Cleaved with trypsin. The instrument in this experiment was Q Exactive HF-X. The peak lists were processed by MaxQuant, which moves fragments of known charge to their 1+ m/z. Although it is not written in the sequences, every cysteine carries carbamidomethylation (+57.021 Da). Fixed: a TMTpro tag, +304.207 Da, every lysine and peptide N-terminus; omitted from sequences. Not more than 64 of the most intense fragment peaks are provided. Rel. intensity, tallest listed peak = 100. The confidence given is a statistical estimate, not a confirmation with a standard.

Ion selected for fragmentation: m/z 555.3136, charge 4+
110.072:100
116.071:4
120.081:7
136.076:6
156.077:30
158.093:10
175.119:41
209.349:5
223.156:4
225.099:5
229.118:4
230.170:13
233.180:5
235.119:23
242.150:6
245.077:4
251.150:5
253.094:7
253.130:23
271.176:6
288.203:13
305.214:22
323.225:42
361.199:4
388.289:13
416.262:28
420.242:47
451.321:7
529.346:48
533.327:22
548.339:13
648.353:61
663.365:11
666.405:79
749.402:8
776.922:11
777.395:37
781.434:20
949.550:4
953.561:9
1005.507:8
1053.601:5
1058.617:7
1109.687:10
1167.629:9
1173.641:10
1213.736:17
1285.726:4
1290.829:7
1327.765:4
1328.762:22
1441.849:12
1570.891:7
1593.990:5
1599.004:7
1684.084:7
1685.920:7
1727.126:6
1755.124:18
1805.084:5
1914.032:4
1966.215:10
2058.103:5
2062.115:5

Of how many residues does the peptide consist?
Its length is 13 residues.

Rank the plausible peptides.
1) DLDELDKDHLQLR: very high

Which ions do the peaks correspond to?
- imm(H), 110.072
- y1-NH3, 158.093
- y1, 175.119
- internal HL-CO, 223.156
- internal DH-CO, 225.099
- internal LD, 229.118
- internal LQ, 242.150
- internal DE, 245.077
- internal HL, 251.150
- internal DH, 253.094
- y2-NH3, 271.176
- y2, 288.203
- intact tag, 305.214
- y3, 416.262
- b1, 420.242
- y4, 529.346
- b2, 533.327
- internal DK, 548.339
- b3, 648.353
- internal DKD, 663.365
- y5, 666.405
- a4, 749.402
- b8 2+, 776.922
- b4, 777.395
- y6, 781.434
- b6, 1005.507
- y7, 1213.736
- y8, 1328.762
- y9, 1441.849
- y10, 1570.891
- y11, 1685.920